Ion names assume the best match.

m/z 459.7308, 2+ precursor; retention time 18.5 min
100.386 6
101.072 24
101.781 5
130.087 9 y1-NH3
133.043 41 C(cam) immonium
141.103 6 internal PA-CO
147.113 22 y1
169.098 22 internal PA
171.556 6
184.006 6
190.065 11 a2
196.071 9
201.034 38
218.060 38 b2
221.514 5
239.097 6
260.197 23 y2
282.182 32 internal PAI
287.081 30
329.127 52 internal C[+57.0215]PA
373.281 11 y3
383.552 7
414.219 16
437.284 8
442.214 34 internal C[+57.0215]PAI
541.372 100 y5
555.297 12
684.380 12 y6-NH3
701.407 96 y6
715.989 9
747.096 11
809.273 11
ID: GC[+57.0215]C[+57.0215]PAIIK
Confidence: 0.90
Calculated mass: 917.4463 Da
Share of listed intensity explained: 71%
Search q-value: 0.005
Source protein: Uncharacterized protein (ACA1_374130, L8GJH8)
Taxon: Acanthamoeba castellanii
Neutral mass: 917.447 Da
Residues the ladder does not order: G1-C2, P4-A5

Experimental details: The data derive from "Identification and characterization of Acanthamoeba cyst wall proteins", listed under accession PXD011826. This sample is of Acanthamoeba castellanii str. Neff origin. Cleaved with trypsin.